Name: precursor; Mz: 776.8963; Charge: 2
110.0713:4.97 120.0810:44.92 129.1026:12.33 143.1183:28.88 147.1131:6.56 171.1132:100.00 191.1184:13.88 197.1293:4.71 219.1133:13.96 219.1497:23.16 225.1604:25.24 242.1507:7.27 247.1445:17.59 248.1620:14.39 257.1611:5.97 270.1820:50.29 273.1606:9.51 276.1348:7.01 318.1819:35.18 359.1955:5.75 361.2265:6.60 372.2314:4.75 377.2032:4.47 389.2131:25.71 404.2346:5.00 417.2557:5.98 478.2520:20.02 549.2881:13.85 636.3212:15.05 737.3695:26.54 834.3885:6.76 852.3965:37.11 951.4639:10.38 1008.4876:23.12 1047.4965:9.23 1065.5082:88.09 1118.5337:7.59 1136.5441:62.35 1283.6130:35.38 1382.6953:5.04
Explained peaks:
mz,ion
120.0810,immonium F
129.1026,y1-H2O
143.1183,a2
147.1131,y1
171.1132,b2
191.1184,int. FA-CO
219.1133,int. FA
219.1497,int. VF-CO
247.1445,int. VF
248.1620,y2
270.1820,b3
276.1348,int. FAG
318.1819,int. AVF
359.1955,y3-H2O
377.2032,y3
478.2520,y4
549.2881,y5
636.3212,y6
737.3695,y7
834.3885,y8-H2O
852.3965,y8
951.4639,y9
1008.4876,y10
1047.4965,y11-H2O
1065.5082,y11
1118.5337,y12-H2O
1136.5441,y12
1283.6130,y13
1382.6953,y14
Top candidate: VAVFAGGVDTSATETK
Match confidence: 0.99
Modifications: none | Chemical formula: C67H109N17O25 | Calculated mass: 1551.7781 Da | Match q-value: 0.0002 | Observed mass: 1551.778 Da | Stretches of unproven order: V1-A2

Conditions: The biological source of the sample is Triticum aestivum. Recorded for this sample: material: protoplasts; genotype: transient expression of TaSGT1-GFP; treatment: bait TaSGT1-GFP; time: 16 h after transfection; extract: immunoprecipitation eluate. The enzyme used for digestion was trypsin. Fragmentation was carried out by HCD.